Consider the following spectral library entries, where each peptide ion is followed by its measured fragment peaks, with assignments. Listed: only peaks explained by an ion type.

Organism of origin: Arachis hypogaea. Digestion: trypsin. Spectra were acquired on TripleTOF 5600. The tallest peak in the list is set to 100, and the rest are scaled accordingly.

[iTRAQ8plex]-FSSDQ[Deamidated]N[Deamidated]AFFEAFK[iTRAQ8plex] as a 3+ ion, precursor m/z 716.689
348.16|9 int. FEA
424.29|10 a(1)
451.32|100 y(1)
452.28|78 b(1)
521.29|5 b(2)-H2O
539.31|22 b(2)
598.38|79 y(2)
608.33|7 b(3)-H2O
626.35|6 b(3)
669.43|56 y(3)
741.37|30 b(4)
798.47|15 y(4)
870.42|19 b(5)
945.55|13 y(5)
985.44|79 b(6)
1056.49|81 b(7)
1203.55|9 b(8)
Posterior probability: 99%

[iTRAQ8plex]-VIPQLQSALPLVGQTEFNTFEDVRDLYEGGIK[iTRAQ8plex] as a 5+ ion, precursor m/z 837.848
136.07|16 Imm-Y
310.21|5 int. PLV
329.18|4 int. LQS
339.20|13 int. IPQ
376.29|5 a(1)
404.28|67 b(1)
451.32|28 y(1)
467.26|11 int. PQLQ
517.36|100 b(2)
621.42|4 y(3)
678.44|9 y(4)
727.43|14 y(10)^2
742.47|34 b(4)
807.50|4 y(5)
855.56|5 b(5)
970.55|5 y(6)
1053.63|5 b(7)-NH3
1083.64|4 y(7)
1104.06|5 y(16)^2
1141.68|7 b(8)
1219.13|4 y(18)^2
1254.80|8 b(9)
1311.65|5 y(20)^2
1453.83|6 y(10)
2336.20|6 y(17)
Posterior probability: 99%

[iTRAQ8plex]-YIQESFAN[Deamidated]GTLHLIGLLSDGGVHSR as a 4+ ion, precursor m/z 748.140
242.15|4 int. IQ
262.15|8 y(2)
351.18|3 int. GGVH
364.17|3 y(7)^2
382.18|7 y(3)-NH3
399.21|12 y(3)
409.22|3 int. GTLH
440.28|13 a(1)
468.27|100 b(1)
553.36|6 a(2)
555.30|3 y(5)
581.36|44 b(2)
612.33|53 y(6)
709.42|28 b(3)
727.35|9 y(7)
730.91|3 y(14)^2
796.37|2 y(8)-H2O
814.37|17 y(8)
838.45|7 b(4)
890.48|2 b(13)^2
907.49|10 b(5)-H2O
925.50|6 b(5)
927.47|9 y(9)
1054.55|3 b(6)-H2O
1072.58|3 b(6)
1097.59|33 y(11)
1210.65|11 y(12)
1323.75|12 y(13)
1460.81|3 y(14)
1666.84|3 b(12)
1731.97|3 y(17)
1918.02|5 y(19)
2065.12|3 y(20)
2152.12|2 y(21)
Posterior probability: 95%